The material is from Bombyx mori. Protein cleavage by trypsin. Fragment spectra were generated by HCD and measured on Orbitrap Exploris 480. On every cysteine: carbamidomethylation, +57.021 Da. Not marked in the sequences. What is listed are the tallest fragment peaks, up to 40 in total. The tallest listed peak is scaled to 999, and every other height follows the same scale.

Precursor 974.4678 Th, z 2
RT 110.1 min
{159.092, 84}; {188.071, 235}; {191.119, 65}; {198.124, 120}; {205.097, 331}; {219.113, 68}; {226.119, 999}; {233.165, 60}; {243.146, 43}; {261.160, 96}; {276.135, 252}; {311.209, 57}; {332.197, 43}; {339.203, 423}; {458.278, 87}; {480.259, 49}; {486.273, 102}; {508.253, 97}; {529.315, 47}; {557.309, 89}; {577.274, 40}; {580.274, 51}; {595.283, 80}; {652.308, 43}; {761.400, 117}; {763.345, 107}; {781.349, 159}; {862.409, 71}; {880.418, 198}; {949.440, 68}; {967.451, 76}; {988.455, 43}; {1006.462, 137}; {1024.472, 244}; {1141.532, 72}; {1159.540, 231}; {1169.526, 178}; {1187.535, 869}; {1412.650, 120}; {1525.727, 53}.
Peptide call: EALGHSGEVSGYPQLFAW
How sure: 99%
Monoisotopic mass: 1946.9163 Da
Error: +2.4 ppm
Intensity explained: 90%
Bonds covered: 12 of 17
Observed mass: 1946.921 Da
Cleavage: one end was not made by the enzyme
Explained peaks:
y1 205.097
y2 276.135
y6 761.400
b5 508.253
b6 595.283
b7 652.308
b8 781.349
b9 880.418
b10 967.451
b11 1024.472
b12 1187.535
b14 1412.650
b15 1525.727
b6-H2O 577.274
b8-H2O 763.345
b9-H2O 862.409
b10-H2O 949.440
b11-H2O 1006.462
b12-H2O 1169.526
a5 480.259
a12 1159.540
internal-FA-CO 191.119
internal-PQ-CO 198.124
internal-FA 219.113
internal-PQ 226.119
internal-LF-CO 233.165
internal-LF 261.160
internal-LFA 332.197
internal-PQL 339.203
internal-PQLF 486.273
internal-PQLFA 557.309
imm. W 159.092